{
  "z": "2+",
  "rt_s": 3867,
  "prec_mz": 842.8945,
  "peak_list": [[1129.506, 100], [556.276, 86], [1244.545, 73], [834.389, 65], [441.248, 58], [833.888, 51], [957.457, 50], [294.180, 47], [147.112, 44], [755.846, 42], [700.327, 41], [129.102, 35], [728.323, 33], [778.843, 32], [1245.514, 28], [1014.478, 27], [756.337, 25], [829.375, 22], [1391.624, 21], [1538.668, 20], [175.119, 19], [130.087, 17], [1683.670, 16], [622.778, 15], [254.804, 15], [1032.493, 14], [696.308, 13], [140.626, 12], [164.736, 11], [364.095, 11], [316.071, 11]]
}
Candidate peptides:
#1 LGDEEREKGN(+0.98)DFFK, weak, 50%
#2 IGDEEREKGN(+0.98)DFFK, weak, 50%
The I/L forms fit the peaks equally well.
Observed mass: 1683.774 Da
Labelled peaks under the best match: 147.11 y1 +K | 294.18 y2 +F | 441.25 y3 +F | 556.28 y4 +D | 728.32 y6 +GN(+0.98) | 700.33 b6 | 829.38 b7 +E | 957.46 b8 +K | 1014.48 b9 +G | 1129.51 b10 +N(+0.98) | 1244.55 b11 +D | 622.78 b11++ | 1391.62 b12 +F | 696.31 b12++ | 1538.67 b13 +F | 129.10 y1-H2O | 130.09 y1-NH3 | 833.89 p-H2O++ | 834.39 p-NH3++

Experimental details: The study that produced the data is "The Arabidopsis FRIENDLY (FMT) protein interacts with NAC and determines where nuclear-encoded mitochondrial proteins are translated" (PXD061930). The biological source of the sample is Arabidopsis thaliana. The study asks which proteins are near the Arabidopsis FRIENDLY (FMT) protein during translation, using TurboID proximity labelling. Seedlings expressing Turbo-FMT or the Turbo-YFP control were labelled with biotin, with or without prior cycloheximide to block translation. Biotinylated proteins were purified and identified by LC-MS/MS. Digestion enzyme: trypsin. These spectra were measured on Q Exactive Plus.